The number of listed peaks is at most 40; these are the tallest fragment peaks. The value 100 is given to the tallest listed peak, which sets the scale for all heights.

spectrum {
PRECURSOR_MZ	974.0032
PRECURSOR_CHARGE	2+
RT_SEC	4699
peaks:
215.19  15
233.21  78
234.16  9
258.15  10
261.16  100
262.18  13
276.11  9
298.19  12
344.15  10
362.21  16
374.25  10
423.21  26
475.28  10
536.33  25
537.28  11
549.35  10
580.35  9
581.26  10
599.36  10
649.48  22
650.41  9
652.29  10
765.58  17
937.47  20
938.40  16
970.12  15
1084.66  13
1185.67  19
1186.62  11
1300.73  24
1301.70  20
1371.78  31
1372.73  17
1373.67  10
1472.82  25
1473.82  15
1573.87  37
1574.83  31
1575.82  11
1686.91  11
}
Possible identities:
- IFITTADTFC(cam)QLLFEK [high, 99%]
PTMs: carbamidomethylation on C10
Intensity explained: 75%
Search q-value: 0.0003
Protein's organism: Trypanosoma brucei
Observed mass: 1945.992 Da
Identified fragments: 261.16 -> b2, 233.21 -> a2, 1573.87 -> y13, 1371.78 -> y11, 1574.83 -> y13 isotope, 423.21 -> y3, 536.33 -> y4, 1472.82 -> y12, 1300.73 -> y10, 649.48 -> y5, 937.47 -> y7, 1301.70 -> y10 isotope, 1185.67 -> y9, 1372.73 -> y11 isotope, 1473.82 -> y12 isotope, 1084.66 -> y8, 1186.62 -> y9 isotope, 1686.91 -> y14, 537.28 -> y4 isotope, 258.15 -> y2-H2O, 374.25 -> b3, 475.28 -> b4, 650.41 -> y5 isotope, 276.11 -> y2

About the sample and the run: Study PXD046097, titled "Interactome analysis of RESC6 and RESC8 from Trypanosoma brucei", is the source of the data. The sample was obtained from Trypanosoma brucei. The sample: strain: procyclic form 29-13; material: mitochondrial extract; extract: streptavidin pulldown of biotinylated proteins; genotype: RESC6-TurboID, RESC14 RNAi. Protease used: trypsin. Spectra from Orbitrap Fusion Lumos, fragmentation method HCD. Fragment m/z values are accurate only to about 0.5.